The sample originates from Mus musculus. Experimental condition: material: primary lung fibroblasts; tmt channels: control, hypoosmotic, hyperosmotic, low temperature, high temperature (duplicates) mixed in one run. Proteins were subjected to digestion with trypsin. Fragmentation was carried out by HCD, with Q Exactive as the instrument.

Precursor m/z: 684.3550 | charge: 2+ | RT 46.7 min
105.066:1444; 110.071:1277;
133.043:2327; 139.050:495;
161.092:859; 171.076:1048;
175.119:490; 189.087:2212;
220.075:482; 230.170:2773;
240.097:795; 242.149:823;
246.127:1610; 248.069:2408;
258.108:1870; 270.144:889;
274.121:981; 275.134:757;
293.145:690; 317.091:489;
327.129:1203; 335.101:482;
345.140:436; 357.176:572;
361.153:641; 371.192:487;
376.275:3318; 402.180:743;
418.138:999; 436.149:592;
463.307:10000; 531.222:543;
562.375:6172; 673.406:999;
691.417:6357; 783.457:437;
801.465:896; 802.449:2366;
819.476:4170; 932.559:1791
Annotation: {"376.275": "y(1)", "463.307": "y(2)", "562.375": "y(3)", "691.417": "y(4)", "819.476": "y(5)", "932.559": "y(6)", "189.087": "b(2)", "436.149": "b(4)", "673.406": "y(4)-H2O", "801.465": "y(5)-H2O", "802.449": "y(5)-NH3", "171.076": "b(2)-H2O", "258.108": "b(3)-H2O", "418.138": "b(4)-H2O", "531.222": "b(5)-H2O", "161.092": "a(2)", "220.075": "internal SC(cam)-CO", "242.149": "internal LQ", "246.127": "internal C(cam)L-CO", "248.069": "internal SC(cam)", "274.121": "internal C(cam)L", "317.091": "internal SSC(cam)-H2O", "335.101": "internal SSC(cam)", "357.176": "internal QEV", "361.153": "internal SC(cam)L", "371.192": "internal LQE", "402.180": "internal C(cam)LQ", "133.043": "imm. C(cam)", "230.170": "intact tag"}
Rank 1: TSSC(cam)LQEVSK(tmt) (confidence 99%)
Modifications: carbamidomethylation on C4 and a TMT 6/10/11-plex tag on K10 | Chemical formula: C53[13C]4H99N14[15N]O21S | Calculated monoisotopic mass: 1366.6965 Da | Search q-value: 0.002 | Protein's organism: Mus musculus | Precursor neutral mass: 1366.695 Da | Stretches of unproven order: T1-S2, S3-C4